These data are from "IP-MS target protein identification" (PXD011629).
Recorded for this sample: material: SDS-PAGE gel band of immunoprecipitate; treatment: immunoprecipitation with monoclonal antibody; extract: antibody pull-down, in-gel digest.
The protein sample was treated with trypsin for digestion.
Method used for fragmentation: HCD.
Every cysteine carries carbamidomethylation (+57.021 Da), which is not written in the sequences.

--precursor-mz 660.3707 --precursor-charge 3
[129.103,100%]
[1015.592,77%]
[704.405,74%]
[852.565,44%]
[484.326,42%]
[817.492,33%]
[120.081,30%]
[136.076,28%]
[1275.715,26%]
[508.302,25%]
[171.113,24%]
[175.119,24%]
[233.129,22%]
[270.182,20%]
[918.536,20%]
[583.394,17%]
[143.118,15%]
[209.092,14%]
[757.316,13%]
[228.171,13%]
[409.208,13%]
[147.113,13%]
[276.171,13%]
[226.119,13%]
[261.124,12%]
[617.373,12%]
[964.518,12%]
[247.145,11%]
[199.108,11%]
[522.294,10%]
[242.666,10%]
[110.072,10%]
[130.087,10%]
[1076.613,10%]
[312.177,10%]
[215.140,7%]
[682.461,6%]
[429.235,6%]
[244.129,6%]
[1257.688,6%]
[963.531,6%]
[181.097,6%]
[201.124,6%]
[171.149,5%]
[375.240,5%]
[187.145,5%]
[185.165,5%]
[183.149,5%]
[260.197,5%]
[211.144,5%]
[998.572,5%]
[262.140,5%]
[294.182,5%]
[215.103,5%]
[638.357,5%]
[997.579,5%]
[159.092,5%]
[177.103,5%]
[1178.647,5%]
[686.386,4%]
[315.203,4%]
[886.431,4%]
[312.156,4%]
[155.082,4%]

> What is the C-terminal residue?
The residue is arginine (R).

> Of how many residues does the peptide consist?
Number of residues: 17.

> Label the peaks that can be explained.
175.119 [y1+], 617.373 [y5+], 817.492 [y7+], 918.536 [y8+], 1015.592 [y9+], 508.302 [y9++], 1178.647 [y10+], 276.171 [b2+], 375.240 [b3+], 704.405 [b6+], 964.518 [b8+], 1275.715 [b11+], 638.357 [b11++], 997.579 [y9-H2O+], 998.572 [y9-NH3+], 686.386 [b6-H2O+], 1257.688 [b11-H2O+], 171.113 [TP-CO internal], 181.097 [TP-H2O internal], 187.145 [LT-CO internal], 199.108 [TP internal], 201.124 [IS internal], 215.103 [VD internal], 215.140 [LT internal], 228.171 [KV internal], 233.129 [PY-CO internal], 261.124 [PY internal], 429.235 [VDLT internal], 120.081 [immonium F], 136.076 [immonium Y]

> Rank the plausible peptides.
- FKVDLTPYPTISSINKR	99%